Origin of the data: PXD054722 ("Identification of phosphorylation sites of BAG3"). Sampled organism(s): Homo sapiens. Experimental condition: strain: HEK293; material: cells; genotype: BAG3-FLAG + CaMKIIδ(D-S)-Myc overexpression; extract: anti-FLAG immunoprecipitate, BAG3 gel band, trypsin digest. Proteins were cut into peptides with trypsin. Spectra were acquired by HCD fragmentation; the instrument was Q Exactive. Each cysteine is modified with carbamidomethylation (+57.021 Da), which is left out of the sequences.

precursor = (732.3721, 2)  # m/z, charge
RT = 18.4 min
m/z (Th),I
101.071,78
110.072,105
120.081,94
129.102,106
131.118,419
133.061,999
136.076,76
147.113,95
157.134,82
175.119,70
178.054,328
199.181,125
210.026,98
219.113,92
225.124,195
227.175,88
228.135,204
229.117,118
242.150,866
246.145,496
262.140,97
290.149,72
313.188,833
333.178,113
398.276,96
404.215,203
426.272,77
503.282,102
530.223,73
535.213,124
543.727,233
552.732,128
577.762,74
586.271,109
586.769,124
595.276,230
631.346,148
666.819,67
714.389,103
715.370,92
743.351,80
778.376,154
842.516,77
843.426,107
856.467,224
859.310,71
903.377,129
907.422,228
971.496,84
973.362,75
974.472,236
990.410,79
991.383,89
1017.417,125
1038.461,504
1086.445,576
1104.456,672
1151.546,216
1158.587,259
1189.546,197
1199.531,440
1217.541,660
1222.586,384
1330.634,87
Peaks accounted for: 101.071 immonium Q | 129.102 y1-H2O+ | 147.113 y1+ | 225.124 b2-NH3+ | 228.135 GAV internal | 242.150 b2+ | 262.140 y2+ | 313.188 b3+ | 333.178 y3+ | 398.276 a4+ | 404.215 y4+ | 426.272 b4+ | 503.282 y5+ | 631.346 y7+ | 666.819 y13-H2O++ | 778.376 y8+ | 843.426 y9-CH4SO+ | 907.422 y9+ | 1038.461 y10+ | 1151.546 y11+ | 1158.587 y12-CH4SO+ | 1222.586 y12+
Top hit: LQAIMEM[+15.9949]GAVAADK (probable, 90%)
Chemical formula: C61H106N16O21S2; Monoisotopic mass: 1462.7160 Da; Share of listed intensity explained: 38%; Cleavages seen: 11 of 13; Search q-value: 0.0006; Taxon: Homo sapiens; Measured neutral mass: 1462.730 Da; Specificity: one end was not made by the enzyme; Residues whose order the peaks leave open: L1-Q2, G8-A9